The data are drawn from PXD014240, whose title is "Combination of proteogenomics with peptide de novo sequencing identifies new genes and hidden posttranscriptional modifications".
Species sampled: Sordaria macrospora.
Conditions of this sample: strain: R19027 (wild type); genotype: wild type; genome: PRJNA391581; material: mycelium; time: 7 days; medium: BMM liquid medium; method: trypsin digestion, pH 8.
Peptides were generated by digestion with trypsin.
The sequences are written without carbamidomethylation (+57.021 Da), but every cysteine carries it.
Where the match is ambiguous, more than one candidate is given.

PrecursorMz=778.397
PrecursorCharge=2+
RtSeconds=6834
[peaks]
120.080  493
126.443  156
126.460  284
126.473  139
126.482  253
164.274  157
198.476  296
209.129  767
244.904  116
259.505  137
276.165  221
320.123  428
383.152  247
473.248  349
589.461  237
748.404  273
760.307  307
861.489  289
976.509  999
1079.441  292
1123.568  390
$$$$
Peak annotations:
y2 +TR: 276.17
y6: 748.40
y7 +L: 861.49
y8 +D: 976.51
y9 +F: 1123.57
b3 +FGD: 320.12
imm. F: 120.08
ID: FGDLFDLIMLDTR
ID confidence: 99%
PTMs: none | Calculated mass: 1554.7752 Da | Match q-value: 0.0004 | From protein: Alkaline phosphatase (SMACR_03596, A0A8S9A3T7) | Protein's organism: Sordaria macrospora